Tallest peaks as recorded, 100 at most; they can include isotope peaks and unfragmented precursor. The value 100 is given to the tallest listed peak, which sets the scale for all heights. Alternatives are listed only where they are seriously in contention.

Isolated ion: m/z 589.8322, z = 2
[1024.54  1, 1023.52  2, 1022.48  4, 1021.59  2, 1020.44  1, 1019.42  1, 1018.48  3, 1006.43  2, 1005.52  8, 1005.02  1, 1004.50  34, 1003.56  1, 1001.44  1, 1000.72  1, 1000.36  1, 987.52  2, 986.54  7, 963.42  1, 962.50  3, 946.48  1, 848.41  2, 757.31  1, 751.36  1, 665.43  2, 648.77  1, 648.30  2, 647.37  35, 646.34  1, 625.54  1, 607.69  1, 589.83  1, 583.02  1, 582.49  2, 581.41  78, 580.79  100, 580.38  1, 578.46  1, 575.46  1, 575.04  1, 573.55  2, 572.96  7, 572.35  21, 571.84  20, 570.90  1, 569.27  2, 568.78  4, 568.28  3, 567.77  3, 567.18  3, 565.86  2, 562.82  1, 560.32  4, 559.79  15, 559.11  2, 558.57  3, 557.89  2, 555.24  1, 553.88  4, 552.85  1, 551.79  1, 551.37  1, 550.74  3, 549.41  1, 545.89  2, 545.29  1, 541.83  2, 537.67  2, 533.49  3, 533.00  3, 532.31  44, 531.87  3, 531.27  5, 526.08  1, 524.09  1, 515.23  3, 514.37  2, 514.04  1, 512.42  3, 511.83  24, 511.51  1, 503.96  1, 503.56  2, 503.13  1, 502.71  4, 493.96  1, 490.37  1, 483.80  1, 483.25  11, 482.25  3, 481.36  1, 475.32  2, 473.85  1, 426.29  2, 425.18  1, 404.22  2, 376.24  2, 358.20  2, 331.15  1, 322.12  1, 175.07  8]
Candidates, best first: {"[+304.2071]-VQDSNRR": 0.85}
Formula: C41[13C]7H84N16[15N]2O16
Precursor error: +0.9 ppm
Explained intensity: 41%
Bonds covered: 3 of 6
From protein: Retinoic acid-induced protein 3 (GPRC5A, Q8NFJ5)
Organism: Homo sapiens
Measured neutral mass: 1177.650 Da
Identified fragments:
175.07: y1
404.22: b1
848.41: b5
1004.50: b6
986.54: b6-H2O
532.31: y4 or b2
647.37: b3 or y5
580.79: p-H2O(2+)

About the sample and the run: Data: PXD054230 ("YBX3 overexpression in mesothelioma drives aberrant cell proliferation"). The material is from Homo sapiens. Sample details: material: cultured cells; mixed conditions: mesothelioma patient-derived cell lines 7T, 8T, 13T and healthy primary control cells. The protease here was trypsin. Tandem mass spectra were obtained on Orbitrap Fusion Lumos by means of CID fragmentation. Fragment masses are of low resolution, good to about 0.5 m/z.